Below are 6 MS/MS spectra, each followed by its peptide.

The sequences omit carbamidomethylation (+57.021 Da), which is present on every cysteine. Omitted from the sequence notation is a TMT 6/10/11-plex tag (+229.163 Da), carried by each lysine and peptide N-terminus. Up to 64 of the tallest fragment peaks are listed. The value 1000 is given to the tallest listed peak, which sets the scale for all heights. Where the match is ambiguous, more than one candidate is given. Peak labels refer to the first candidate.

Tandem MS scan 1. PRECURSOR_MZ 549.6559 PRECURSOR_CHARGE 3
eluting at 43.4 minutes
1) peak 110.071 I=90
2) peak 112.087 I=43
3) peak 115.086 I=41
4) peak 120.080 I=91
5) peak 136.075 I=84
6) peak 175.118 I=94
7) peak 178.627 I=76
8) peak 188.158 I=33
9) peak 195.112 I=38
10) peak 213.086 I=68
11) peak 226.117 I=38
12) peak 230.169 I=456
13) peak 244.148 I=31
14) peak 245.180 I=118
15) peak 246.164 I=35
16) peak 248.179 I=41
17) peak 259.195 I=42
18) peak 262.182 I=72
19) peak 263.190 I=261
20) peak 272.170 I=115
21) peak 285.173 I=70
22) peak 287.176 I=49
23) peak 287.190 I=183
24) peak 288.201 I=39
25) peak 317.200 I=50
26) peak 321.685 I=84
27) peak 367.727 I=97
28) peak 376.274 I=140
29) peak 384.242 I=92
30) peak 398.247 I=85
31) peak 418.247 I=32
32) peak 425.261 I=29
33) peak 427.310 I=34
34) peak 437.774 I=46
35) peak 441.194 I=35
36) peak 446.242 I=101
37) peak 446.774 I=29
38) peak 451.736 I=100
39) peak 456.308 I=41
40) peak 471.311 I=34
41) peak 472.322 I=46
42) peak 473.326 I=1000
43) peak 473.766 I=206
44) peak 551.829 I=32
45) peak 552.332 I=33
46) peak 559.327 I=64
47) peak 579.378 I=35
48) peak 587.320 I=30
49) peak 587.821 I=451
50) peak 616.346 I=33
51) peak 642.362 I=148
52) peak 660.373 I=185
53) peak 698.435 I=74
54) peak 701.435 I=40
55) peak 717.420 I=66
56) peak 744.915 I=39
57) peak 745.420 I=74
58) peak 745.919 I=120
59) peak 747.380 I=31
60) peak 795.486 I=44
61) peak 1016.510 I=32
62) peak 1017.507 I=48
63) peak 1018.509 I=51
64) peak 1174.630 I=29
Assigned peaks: 112.087 imm R-17, 230.169 cleaved tag, 259.195 a1, 287.190 b1, 367.727 b5^2+, 376.274 y1, 384.242 b2, 441.194 int PDLD, 473.326 y2, 473.766 b7^2+, 587.821 b9^2+, 701.435 y4, 717.420 b5-17, 1174.630 b9
Candidate sequences: {"GPPPRPDLDPK": "almost certain, 99%"}
Chemical formula: C69[13C]8H125N17[15N]2O20; Error: -6.0 ppm; Cleavages seen: 6 of 10; Taxon: Mus musculus

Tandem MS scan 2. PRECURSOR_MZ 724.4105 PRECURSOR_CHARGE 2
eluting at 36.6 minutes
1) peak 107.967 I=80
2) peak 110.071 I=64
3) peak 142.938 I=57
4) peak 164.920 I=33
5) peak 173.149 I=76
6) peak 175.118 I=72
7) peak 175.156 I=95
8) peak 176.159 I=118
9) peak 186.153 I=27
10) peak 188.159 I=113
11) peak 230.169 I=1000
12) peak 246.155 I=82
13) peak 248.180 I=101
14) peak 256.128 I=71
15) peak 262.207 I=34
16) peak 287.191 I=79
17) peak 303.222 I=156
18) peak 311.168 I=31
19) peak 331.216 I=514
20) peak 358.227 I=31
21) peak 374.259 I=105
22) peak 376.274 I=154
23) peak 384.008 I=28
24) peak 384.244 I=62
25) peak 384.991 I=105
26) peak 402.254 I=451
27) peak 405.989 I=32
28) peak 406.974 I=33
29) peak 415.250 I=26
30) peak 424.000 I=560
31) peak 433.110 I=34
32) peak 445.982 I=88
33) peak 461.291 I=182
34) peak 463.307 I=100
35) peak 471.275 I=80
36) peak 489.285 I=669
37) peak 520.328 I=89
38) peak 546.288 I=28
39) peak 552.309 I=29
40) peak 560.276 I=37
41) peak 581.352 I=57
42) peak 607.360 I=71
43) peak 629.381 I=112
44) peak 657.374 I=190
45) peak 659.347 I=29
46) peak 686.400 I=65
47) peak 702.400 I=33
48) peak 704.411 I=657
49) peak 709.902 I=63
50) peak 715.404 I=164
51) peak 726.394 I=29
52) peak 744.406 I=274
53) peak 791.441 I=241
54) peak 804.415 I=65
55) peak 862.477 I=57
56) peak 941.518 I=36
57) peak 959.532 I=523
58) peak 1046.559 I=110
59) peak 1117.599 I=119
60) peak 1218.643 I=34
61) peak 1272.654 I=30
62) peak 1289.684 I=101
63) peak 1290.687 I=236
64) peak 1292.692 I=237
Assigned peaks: 230.169 cleaved tag, 256.128 int ASP, 303.222 a1, 331.216 b1, 374.259 a2, 376.274 y1, 384.244 b2-18, 402.254 b2, 461.291 a3, 463.307 y2, 471.275 b3-18, 489.285 b3, 520.328 y3, 607.360 y4, 629.381 a5, 657.374 b5, 686.400 y5-18, 704.411 y5, 715.404 precursor-18^2+, 726.394 b6-18, 744.406 b6, 791.441 y6, 862.477 y7, 941.518 y8-18, 959.532 y8, 1046.559 y9, 1117.599 y10
Candidate sequences: {"TASPASPSGSK": "almost certain, 99%"}
Chemical formula: C56[13C]8H108N14[15N]2O21; Error: -1.3 ppm; Cleavages seen: 10 of 10; Taxon: Mus musculus

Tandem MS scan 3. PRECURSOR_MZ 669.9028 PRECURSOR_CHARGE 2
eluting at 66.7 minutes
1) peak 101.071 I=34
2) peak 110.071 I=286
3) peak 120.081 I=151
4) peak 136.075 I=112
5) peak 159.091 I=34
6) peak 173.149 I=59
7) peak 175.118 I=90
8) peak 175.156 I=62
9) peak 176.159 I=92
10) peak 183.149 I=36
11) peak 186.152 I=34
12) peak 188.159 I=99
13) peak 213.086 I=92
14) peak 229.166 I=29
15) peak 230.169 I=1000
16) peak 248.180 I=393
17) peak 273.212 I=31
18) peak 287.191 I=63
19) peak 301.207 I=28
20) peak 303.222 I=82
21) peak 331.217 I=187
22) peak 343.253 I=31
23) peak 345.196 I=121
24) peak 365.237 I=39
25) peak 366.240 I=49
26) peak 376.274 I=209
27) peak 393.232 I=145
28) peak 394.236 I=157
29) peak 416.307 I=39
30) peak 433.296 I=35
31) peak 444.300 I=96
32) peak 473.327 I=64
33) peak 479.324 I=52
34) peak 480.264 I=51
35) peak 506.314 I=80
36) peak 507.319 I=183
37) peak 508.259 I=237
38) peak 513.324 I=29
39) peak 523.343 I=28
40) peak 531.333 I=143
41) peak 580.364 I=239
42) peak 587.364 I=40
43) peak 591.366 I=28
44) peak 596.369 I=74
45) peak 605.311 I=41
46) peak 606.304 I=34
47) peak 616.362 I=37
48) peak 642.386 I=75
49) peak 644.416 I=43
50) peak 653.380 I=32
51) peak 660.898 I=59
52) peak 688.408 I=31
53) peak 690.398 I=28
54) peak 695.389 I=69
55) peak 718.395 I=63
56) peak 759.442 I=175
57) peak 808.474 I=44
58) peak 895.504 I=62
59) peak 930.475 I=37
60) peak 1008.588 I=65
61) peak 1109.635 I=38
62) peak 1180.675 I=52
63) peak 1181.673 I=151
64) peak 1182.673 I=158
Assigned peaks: 120.081 imm F, 230.169 cleaved tag, 303.222 a1, 331.217 b1, 416.307 a2, 444.300 b2, 513.324 b3-18, 531.333 b3, 580.364 y3, 587.364 b7^2+, 644.416 b4, 660.898 precursor-18^2+, 695.389 y4, 759.442 b5, 808.474 y5, 895.504 y6, 1008.588 y7
Candidate sequences: {"TLSIDKGF": "almost certain, 98%"}
Chemical formula: C56[13C]8H105N11[15N]2O17; Error: -3.7 ppm; Cleavages seen: 6 of 7; Taxon: Mus musculus

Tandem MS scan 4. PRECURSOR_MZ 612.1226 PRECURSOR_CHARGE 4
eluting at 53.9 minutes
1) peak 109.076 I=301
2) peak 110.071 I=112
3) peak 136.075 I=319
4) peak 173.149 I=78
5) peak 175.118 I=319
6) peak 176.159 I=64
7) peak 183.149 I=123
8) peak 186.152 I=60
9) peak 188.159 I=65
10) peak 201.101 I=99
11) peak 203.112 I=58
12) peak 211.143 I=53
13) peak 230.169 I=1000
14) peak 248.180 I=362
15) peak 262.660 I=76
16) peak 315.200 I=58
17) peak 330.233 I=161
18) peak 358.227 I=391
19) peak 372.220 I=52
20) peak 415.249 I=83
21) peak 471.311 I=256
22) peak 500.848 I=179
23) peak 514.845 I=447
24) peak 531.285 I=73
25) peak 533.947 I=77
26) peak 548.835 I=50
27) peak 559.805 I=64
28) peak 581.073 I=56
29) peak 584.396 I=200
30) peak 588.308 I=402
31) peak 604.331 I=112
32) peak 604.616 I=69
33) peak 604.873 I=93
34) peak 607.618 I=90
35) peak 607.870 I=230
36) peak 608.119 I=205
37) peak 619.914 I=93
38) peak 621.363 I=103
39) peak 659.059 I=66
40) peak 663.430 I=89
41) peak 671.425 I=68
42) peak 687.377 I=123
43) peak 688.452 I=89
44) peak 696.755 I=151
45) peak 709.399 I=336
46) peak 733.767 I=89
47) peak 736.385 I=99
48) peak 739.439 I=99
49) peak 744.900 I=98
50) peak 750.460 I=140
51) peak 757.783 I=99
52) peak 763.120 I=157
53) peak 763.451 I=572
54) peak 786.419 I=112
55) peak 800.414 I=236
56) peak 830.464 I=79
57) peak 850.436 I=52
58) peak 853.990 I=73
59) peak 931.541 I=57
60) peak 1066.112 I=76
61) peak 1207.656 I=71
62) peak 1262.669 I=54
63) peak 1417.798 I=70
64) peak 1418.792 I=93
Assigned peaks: 175.118 y1, 230.169 cleaved tag, 315.200 y3-17^2+, 330.233 a1, 358.227 b1, 372.220 y4-17^2+, 415.249 y5-18^2+, 471.311 b2, 514.845 b5^2+, 584.396 b3, 604.331 y9^2+, 607.618 precursor-18^4+, 607.870 precursor-17^4+, 608.119 precursor-17^4+ isotope, 619.914 b7^2+, 621.363 y13^3+, 659.059 y14^3+, 663.430 b8^2+, 671.425 b4, 696.755 y15^3+, 709.399 y11^2+, 750.460 b10^2+, 757.783 b15^3+, 830.464 y5-17, 931.541 y13^2+, 1207.656 y9, 1417.798 y11, 1418.792 y11 isotope
Candidate sequences: {"QLISKPLSSSVSNNKR": "almost certain, 99%"}
Chemical formula: C98[13C]12H192N27[15N]3O31; Error: -2.9 ppm; Cleavages seen: 9 of 15; Taxon: Mus musculus

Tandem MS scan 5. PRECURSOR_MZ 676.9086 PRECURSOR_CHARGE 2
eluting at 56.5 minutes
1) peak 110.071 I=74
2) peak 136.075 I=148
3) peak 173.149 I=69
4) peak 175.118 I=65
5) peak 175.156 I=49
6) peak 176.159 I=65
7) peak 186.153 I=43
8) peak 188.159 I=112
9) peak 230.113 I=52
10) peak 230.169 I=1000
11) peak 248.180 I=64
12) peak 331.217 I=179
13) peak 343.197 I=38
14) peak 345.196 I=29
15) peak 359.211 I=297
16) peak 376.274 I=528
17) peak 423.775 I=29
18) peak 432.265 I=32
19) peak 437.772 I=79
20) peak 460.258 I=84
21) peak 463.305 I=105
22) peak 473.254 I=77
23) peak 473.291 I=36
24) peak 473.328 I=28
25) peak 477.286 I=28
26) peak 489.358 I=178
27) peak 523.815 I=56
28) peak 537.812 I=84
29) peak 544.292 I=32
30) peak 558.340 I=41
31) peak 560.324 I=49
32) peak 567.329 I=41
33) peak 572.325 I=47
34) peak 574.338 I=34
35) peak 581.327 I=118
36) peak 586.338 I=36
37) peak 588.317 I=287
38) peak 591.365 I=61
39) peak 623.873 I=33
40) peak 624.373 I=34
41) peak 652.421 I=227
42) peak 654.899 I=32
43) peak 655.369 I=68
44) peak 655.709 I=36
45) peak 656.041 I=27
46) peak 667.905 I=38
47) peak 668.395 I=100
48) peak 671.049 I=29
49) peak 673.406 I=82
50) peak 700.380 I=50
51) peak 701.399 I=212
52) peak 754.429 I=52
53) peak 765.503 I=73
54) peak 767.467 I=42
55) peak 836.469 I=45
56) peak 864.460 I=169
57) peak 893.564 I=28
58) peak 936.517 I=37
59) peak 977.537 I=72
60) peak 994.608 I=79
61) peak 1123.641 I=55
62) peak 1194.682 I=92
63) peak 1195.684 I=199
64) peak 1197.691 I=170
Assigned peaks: 136.075 imm Y, 230.113 int TQ, 230.169 cleaved tag, 331.217 a1, 343.197 int TQI, 359.211 b1, 376.274 y1, 432.265 a2, 460.258 b2, 489.358 y2, 560.324 a3, 588.317 b3, 652.421 y3, 667.905 precursor-18^2+, 668.395 precursor-17^2+, 673.406 a4, 701.399 b4, 765.503 y4, 836.469 a5, 864.460 b5, 893.564 y5, 977.537 b6, 994.608 y6
Candidate sequences: {"ETQIYIK": "almost certain, 99%"}
Chemical formula: C57[13C]8H107N11[15N]2O17; Error: -6.7 ppm; Cleavages seen: 6 of 6; Taxon: Mus musculus

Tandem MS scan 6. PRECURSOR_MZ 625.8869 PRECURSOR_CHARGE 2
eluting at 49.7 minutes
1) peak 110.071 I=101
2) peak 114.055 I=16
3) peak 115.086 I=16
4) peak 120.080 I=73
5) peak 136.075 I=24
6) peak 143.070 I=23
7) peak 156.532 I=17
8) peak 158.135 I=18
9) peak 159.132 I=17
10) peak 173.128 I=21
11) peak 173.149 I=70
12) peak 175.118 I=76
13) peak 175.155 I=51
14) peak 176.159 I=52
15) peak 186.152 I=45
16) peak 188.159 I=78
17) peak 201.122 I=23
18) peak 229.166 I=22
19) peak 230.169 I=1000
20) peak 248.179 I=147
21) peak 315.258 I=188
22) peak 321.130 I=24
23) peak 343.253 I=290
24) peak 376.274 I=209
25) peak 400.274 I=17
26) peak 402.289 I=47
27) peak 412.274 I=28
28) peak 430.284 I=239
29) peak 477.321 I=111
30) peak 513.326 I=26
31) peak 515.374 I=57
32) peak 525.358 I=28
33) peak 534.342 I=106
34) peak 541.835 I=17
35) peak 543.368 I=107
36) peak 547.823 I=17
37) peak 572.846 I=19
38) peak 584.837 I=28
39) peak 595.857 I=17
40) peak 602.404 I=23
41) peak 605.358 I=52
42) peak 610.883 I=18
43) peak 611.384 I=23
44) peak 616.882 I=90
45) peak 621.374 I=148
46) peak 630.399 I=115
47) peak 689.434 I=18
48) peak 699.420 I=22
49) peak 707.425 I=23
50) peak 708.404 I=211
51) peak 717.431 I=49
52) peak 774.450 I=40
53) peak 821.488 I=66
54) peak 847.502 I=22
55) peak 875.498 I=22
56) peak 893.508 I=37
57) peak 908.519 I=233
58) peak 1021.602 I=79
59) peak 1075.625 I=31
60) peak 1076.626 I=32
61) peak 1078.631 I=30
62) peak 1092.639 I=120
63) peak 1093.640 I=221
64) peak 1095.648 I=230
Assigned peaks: 173.128 int SL-28, 201.122 int SL, 230.169 cleaved tag, 315.258 a1, 343.253 b1, 376.274 y1, 402.289 a2, 412.274 b2-18, 430.284 b2, 477.321 y2, 515.374 a3, 525.358 b3-18, 534.342 y3, 543.368 b3, 602.404 a4, 616.882 precursor-18^2+, 621.374 y4, 630.399 b4, 689.434 a5, 699.420 b5-18, 708.404 y5, 717.431 b5, 774.450 b6, 821.488 y6, 847.502 a7, 875.498 b7, 908.519 y7
Candidate sequences: {"LSLSSGTK": "almost certain, 99%"}
Chemical formula: C49[13C]8H101N11[15N]2O17; Error: -4.4 ppm; Cleavages seen: 7 of 7; Taxon: Mus musculus

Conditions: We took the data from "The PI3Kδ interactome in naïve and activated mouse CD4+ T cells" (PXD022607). The sample derives from Mus musculus. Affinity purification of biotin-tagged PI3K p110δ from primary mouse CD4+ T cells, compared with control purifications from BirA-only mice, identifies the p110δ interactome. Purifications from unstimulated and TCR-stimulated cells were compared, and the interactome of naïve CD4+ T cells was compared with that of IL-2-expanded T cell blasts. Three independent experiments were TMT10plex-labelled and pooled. The sample: material: CD4+ T cell blasts; extract: streptavidin affinity purification; mixed: p110δ-AviTag vs control pull-down, unstimulated vs TCR-stimulated. For digestion, trypsin was used. Recorded with HCD fragmentation (instrument: Q Exactive Plus).